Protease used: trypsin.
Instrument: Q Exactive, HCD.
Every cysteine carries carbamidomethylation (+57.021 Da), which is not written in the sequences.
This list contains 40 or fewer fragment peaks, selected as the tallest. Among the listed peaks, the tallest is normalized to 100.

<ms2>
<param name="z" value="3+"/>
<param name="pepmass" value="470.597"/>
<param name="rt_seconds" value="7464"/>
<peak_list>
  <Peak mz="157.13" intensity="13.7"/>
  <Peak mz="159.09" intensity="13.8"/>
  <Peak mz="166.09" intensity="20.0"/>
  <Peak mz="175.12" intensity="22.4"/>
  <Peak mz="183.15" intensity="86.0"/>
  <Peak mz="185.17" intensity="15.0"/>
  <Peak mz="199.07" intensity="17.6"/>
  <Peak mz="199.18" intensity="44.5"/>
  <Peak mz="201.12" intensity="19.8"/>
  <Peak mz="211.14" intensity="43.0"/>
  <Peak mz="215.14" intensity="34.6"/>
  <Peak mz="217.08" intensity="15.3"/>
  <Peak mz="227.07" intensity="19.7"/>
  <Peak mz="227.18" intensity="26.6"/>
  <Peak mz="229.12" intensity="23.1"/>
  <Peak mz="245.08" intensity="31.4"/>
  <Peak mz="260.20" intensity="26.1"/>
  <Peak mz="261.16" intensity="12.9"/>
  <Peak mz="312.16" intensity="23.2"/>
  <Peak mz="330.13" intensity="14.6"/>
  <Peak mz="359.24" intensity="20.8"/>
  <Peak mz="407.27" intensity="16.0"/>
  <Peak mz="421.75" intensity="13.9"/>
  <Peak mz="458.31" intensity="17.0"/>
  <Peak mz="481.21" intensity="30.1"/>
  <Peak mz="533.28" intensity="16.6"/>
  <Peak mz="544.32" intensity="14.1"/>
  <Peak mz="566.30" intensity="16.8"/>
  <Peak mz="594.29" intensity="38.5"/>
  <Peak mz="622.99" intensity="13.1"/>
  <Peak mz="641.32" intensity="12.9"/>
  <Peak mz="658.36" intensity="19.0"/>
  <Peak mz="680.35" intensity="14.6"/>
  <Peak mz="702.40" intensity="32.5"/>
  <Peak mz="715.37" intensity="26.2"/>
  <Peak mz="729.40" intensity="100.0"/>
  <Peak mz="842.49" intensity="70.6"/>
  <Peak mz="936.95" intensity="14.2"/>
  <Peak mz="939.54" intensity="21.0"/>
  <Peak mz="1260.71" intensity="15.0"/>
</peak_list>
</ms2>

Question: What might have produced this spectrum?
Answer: EDIIPLANHFLK
Est. probability: 0.99
Other possibilities: -

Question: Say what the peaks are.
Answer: y2 = 260.20; y3 = 407.27; y4 = 544.32; y5 = 658.36; y6 = 729.40; y7 = 842.49; y7^2 = 421.75; y8 = 939.54; b2 = 245.08; b2-H2O = 227.07; a2 = 217.08; internal PLANH = 533.28; internal PLANHF = 680.35

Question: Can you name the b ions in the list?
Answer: b2.

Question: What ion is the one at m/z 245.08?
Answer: The annotation at m/z 245.08 is b2, which stands for the first 2 residues (ED), charge 1+.